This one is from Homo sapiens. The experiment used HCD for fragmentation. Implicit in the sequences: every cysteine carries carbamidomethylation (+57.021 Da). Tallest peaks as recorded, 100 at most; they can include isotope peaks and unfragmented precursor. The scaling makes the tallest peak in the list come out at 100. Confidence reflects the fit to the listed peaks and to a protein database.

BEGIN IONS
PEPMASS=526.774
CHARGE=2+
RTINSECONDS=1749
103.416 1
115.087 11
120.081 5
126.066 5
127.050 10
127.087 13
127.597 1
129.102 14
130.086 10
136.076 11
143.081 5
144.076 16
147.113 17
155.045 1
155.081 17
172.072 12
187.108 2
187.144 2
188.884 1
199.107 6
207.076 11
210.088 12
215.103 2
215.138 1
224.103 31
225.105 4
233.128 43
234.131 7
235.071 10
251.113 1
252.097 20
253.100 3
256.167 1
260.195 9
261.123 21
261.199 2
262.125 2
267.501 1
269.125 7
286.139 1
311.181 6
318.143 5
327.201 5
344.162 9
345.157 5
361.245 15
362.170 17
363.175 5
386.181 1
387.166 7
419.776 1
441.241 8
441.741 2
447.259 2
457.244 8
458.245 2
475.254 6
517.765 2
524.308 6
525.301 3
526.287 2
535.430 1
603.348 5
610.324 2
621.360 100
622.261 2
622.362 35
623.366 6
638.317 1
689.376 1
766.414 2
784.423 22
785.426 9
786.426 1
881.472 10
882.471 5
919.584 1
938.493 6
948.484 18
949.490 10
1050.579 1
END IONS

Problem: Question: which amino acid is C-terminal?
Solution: Lysine, written K.

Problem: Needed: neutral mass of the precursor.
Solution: A neutral mass of 1051.533 Da follows from (m/z − 1.00728) × 2.

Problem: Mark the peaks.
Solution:
147.113,y1
260.195,y2
361.245,y3
524.308,y4
621.360,y5
311.181,y5++
784.423,y6
881.472,y7
441.241,y7++
938.493,y8
172.072,b2
269.125,b3
129.102,y1-H2O
130.086,y1-NH3
603.348,y5-H2O
766.414,y6-H2O
155.045,b2-NH3
251.113,b3-H2O
252.097,b3-NH3
144.076,a2
517.765,precursor-H2O++
127.087,internal GP-CO
155.081,internal GP
187.144,internal TL-CO
215.138,internal TL
233.128,internal PY-CO
261.123,internal PY
318.143,internal GPY
344.162,internal PYT-H2O
362.170,internal PYT
475.254,internal PYTL
136.076,imm. Y
234.131,internal PY-CO isotope
253.100,b3-NH3 isotope
261.199,y2 isotope
262.125,internal PY isotope
363.175,internal PYT isotope
441.741,y7++ isotope
622.362,y5 isotope
623.366,y5 2nd isotope
785.426,y6 isotope
786.426,y6 2nd isotope
882.471,y7 isotope

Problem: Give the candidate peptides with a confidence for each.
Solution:
#1 NGPYPYTLK 0.99

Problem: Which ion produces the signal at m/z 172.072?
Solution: The signal at m/z 172.072 is annotated b2: the first 2 residues (NG), charge 1+.